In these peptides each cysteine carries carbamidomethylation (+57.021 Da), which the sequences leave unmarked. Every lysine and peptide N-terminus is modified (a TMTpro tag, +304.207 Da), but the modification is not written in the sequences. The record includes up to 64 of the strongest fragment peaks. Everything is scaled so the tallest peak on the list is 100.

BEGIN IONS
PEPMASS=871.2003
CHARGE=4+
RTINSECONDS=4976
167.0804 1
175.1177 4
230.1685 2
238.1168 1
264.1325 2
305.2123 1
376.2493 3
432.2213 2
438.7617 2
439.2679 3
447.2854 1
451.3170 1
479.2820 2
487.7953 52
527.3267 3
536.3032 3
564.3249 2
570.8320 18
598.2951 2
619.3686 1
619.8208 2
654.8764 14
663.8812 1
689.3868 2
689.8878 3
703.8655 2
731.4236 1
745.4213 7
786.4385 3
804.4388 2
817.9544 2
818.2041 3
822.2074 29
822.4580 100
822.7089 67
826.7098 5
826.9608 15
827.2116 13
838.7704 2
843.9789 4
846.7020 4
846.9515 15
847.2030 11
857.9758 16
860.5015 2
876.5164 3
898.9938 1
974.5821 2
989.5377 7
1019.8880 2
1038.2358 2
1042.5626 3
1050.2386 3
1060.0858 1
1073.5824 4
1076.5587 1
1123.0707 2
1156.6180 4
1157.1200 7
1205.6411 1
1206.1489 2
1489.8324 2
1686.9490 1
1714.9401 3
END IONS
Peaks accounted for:
| m/z | ion |
|---|---|
| 175.1177 | y1 |
| 305.2123 | intact tag |
| 376.2493 | b1 |
| 438.7617 | b6^2 |
| 439.2679 | y8^2 |
| 447.2854 | b2 |
| 479.2820 | y9-NH3^2 |
| 487.7953 | y9^2 |
| 527.3267 | y5 |
| 564.3249 | b9^2 |
| 570.8320 | y11-H3PO4^2 |
| 619.3686 | b4 |
| 619.8208 | y11^2 |
| 654.8764 | y13-H3PO4^2 |
| 703.8655 | y13^2 |
| 745.4213 | b13^2 |
| 846.7020 | precursor-H3PO4^4 |
| 846.9515 | precursor-H3PO4^4 M+1 |
| 847.2030 | precursor-H3PO4^4 M+2 |
| 857.9758 | b15^2 |
| 860.5015 | y8-NH3 |
| 876.5164 | b6 |
| 974.5821 | y9 |
| 989.5377 | b18-H3PO4^2 |
| 1073.5824 | b20-H3PO4^2 |
| 1489.8324 | b13 |
| 1686.9490 | a15 |
| 1714.9401 | b15 |
Possible peptides: {"AATATRPPGPPPAPQPPS[Phospho]PAPS[Phospho]PPPRPALAR": "90%"}
Modifications: phosphorylation on S18 and phosphorylation on S22
Molecular formula: C144[13C]7H244N42[15N]2O46P2
Matched intensity: 39%
Bonds covered: 13 of 30
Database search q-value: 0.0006
Neutral mass: 3480.772 Da
Order not shown by the fragments: T3-A4, T5-R6, P7-G9, P10-A13, P14-Q15, P16-S18, P19-A20, P21-S22, P24-R26, P27-A30

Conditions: The sample: fraction: 1. Digest: trypsin. Frag. method: HCD.